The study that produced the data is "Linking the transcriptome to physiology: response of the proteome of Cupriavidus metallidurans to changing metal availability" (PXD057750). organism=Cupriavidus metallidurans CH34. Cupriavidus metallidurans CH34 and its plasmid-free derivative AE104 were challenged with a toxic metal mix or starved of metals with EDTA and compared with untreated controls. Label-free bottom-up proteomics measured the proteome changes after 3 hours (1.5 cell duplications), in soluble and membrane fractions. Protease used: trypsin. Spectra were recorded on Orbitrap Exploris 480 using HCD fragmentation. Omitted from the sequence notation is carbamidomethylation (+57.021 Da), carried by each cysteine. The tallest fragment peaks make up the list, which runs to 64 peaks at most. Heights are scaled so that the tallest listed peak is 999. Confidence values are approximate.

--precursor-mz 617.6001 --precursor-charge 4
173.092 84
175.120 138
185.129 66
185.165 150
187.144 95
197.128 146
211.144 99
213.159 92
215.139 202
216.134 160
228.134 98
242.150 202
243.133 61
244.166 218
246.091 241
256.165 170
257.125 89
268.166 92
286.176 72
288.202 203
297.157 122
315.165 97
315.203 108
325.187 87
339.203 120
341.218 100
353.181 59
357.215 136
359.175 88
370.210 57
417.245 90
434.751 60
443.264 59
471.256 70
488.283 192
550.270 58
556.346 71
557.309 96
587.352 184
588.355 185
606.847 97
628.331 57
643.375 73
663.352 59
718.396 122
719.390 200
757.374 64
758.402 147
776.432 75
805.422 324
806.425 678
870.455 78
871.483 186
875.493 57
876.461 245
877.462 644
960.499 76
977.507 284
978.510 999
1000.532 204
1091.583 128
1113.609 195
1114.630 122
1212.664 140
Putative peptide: SKVQLQTTQGAIVIELDAEKAPK
How sure: 99%
Runners-up: none
Modified residues: none
Formula: C108H187N29O36
Monoisotopic mass: 2466.3694 Da
Error: +0.8 ppm
Backbone bonds with an ion: 12 of 22
Protein: Peptidyl-prolyl cis-trans isomerase (ppiB, Q1LPF8)
Protein positions: 2-24
Stretches of unproven order: S1-K2, Q6-I12, A18-K20, P22-K23
Explained peaks:
173.092 84 (?)
175.120 138 (?)
185.129 66 (?)
185.165 150 (?)
187.144 95 (?)
197.128 146 (?)
211.144 99 (?)
213.159 92 (?)
215.139 202 (?)
216.134 160 (b2)
228.134 98 (?)
242.150 202 (?)
243.133 61 (?)
244.166 218 (y2)
246.091 241 (?)
256.165 170 (?)
257.125 89 (?)
268.166 92 (?)
286.176 72 (?)
288.202 203 (?)
297.157 122 (?)
315.165 97 (?)
315.203 108 (b3)
325.187 87 (?)
339.203 120 (?)
341.218 100 (?)
353.181 59 (?)
357.215 136 (?)
359.175 88 (?)
370.210 57 (?)
417.245 90 (?)
434.751 60 (b8-H2O++)
443.264 59 (b4)
471.256 70 (?)
488.283 192 (?)
550.270 58 (?)
556.346 71 (b5)
557.309 96 (y10++)
587.352 184 (?)
588.355 185 (?)
606.847 97 (y11++)
628.331 57 (?)
643.375 73 (y6)
663.352 59 (?)
718.396 122 (b20+++)
719.390 200 (?)
757.374 64 (?)
758.402 147 (y7)
776.432 75 (?)
805.422 324 (?)
806.425 678 (?)
870.455 78 (?)
871.483 186 (y8)
875.493 57 (?)
876.461 245 (?)
877.462 644 (?)
960.499 76 (?)
977.507 284 (?)
978.510 999 (?)
1000.532 204 (y9)
1091.583 128 (?)
1113.609 195 (y10)
1114.630 122 (?)
1212.664 140 (y11)
Probably co-isolated: AAITASMVAELR, charge 2, m/z 616.84; its peaks: 175.120 -> y1 | 256.165 -> b3 | 288.202 -> y2 | 357.215 -> b4 | 417.245 -> y3 | 488.283 -> y4 | 587.352 -> y5 | 805.422 -> y7 | 876.461 -> y8 | 977.507 -> y9